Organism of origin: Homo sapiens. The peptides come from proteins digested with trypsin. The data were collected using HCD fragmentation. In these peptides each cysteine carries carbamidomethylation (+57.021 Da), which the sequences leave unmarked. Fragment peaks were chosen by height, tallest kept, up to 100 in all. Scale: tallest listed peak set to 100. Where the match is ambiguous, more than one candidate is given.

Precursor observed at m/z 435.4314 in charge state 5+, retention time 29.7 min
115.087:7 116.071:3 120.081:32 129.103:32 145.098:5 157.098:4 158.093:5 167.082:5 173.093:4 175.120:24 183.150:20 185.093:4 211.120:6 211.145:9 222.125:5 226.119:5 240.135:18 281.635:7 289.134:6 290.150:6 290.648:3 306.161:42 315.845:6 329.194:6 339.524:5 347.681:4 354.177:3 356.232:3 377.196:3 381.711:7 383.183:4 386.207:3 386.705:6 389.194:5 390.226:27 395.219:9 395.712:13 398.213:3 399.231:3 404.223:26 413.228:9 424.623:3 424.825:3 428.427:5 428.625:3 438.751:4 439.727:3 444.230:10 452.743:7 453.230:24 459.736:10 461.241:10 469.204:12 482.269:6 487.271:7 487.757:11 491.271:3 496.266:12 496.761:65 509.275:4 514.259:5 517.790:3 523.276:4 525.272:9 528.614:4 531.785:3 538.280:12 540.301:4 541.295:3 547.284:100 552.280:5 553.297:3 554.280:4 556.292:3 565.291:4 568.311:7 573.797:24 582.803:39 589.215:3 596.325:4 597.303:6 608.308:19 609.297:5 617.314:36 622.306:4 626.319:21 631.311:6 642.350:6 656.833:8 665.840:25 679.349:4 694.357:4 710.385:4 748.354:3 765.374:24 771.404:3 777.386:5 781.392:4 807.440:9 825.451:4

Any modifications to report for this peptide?
Modifications to report: none.

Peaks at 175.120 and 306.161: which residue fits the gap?
Here the gap is 131.041, a match for methionine (M) with its residue mass of 131.040.

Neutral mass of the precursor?
2172.121 Da, the result of (m/z minus 1.00728) times 5.

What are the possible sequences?
EKNDKPLPSATARPNTFMR
Reliability: high, 99%
Other contenders: none in contention

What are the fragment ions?
  120.08 imm. F
  145.10 int AT-28
  157.10 int PS-28
  158.09 y1-17
  167.08 int PS-18
  173.09 int AT
  175.12 y1
  183.15 int PL-28
  185.09 int PS
  211.15 int PL
  240.14 b2-18
  289.13 y2-17
  306.16 y2
  329.19 int TAR
  347.68 b6-18^2+
  354.18 b3-18
  404.22 b7-18^2+
  413.23 b7^2+
  453.23 y3
  461.24 y7^2+
  469.20 b4-18
  487.76 y8-18^2+
  496.27 b9-18^2+
  496.76 y8^2+
  531.79 b10-18^2+
  538.28 y9-18^2+
  547.28 y9^2+
  554.28 y4
  573.80 y10-18^2+
  582.80 y10^2+
  597.30 b5-18
  617.31 y11-18^2+
  626.32 y11^2+
  665.84 y12-18^2+
  694.36 b6-18
  748.35 y6-17
  765.37 y6
  771.40 y14-17^2+
  807.44 b7-18
  825.45 b7

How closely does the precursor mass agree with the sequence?
The calculated value is m/z 435.4295, and the resulting error is +4.4 ppm.

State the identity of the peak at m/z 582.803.
That peak, m/z 582.803, is y10^2+: the last 10 residues (ATARPNTFMR), charge 2+.

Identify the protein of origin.
Eukaryotic translation initiation factor 4 gamma 3 (EIF4G3, O43432), residues 1135 to 1153.

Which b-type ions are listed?
b7.